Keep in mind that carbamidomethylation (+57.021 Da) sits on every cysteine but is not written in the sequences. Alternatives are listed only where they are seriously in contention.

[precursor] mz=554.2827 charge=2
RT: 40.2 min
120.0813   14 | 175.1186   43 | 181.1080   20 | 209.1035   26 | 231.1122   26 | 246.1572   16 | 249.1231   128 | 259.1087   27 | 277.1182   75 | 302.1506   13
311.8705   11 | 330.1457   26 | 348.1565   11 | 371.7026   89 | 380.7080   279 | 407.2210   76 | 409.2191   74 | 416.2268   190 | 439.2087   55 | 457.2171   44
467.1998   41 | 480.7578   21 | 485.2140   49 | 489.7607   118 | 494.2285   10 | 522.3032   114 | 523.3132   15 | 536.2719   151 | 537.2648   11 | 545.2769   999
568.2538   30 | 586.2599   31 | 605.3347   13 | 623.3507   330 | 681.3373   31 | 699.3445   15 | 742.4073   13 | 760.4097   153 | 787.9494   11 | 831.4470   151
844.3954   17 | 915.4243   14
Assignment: EFAHTLYAR
Confidence: very strong
PTMs: none
Error: -0.0 ppm
Share of listed intensity explained: 91%
Fragment matches:
imm. F: 120.08
y1: 175.12
AH-CO internal: 181.11
AH internal: 209.10
y2: 246.16
a2: 249.12
b2-H2O: 259.11
b2: 277.12
b3-H2O: 330.15
b3: 348.16
y6-H2O 2+: 371.70
y6 2+: 380.71
y7-H2O 2+: 407.22
y3: 409.22
y7 2+: 416.23
a4: 457.22
b4-H2O: 467.20
y8-H2O 2+: 480.76
b4: 485.21
y8 2+: 489.76
y4: 522.30
precursor-H2O 2+: 545.28
b5-H2O: 568.25
b5: 586.26
y5-H2O: 605.33
y5: 623.35
b6-H2O: 681.34
b6: 699.34
y6: 760.41
y7: 831.45
b7-H2O: 844.40

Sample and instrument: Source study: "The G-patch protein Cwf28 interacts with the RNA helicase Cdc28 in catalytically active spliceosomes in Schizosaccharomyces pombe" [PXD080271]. Sample: Schizosaccharomyces pombe. The sample: strain: h- cwf28-TAP::KanMX4; genotype: Cwf28 C-terminally TAP-tagged; material: tandem affinity purification eluate from cells; treatment: bait: Cwf28-TAP; medium: YE + 5S, 32 °C; extract: tandem affinity purification, tryptic digest. Digested with trypsin. The measurements used LTQ Orbitrap Elite as the mass spectrometer and HCD for fragmentation.